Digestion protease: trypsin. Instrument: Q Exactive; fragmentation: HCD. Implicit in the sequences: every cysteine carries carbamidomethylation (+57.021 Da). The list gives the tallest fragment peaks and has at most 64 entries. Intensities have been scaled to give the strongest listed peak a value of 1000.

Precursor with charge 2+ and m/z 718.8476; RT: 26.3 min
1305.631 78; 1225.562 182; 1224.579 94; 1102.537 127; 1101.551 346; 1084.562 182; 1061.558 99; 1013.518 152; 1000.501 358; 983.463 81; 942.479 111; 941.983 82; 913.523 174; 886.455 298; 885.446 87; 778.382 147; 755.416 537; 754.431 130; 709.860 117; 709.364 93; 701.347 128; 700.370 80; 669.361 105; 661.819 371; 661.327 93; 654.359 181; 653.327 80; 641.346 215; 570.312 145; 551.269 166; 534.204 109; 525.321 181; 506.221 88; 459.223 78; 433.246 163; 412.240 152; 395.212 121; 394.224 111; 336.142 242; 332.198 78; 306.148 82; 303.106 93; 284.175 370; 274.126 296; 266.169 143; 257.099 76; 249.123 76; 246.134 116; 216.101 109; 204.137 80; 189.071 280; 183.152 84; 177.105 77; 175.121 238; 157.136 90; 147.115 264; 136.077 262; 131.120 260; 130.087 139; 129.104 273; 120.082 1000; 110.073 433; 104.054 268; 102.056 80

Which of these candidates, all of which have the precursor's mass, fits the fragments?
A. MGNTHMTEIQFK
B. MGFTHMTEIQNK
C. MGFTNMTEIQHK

MGFTNMTEIQHK, labeled C. The b and y ions that match come to 4 for A, 8 for B and 12 for C.

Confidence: 99%
Peak annotations: 120.082: immonium F, 755.416: y(6), 110.073: immonium H, 284.175: y(2), 1000.501: y(8), 1101.551: y(9), 886.455: y(7), 189.071: b(2), 129.104: y(1)-H2O, 104.054: immonium M, 147.115: y(1), 336.142: b(3), 525.321: y(4), 654.359: y(5), 412.240: y(3), 130.087: y(1)-NH3, 395.212: y(3)-NH3, 394.224: y(3)-H2O, 534.204: b(5)-NH3, 216.101: int. TN, 306.148: int. GFT, 983.463: y(8)-NH3, 102.056: immonium E, 653.327: y(11)^2+, 1305.631: y(11)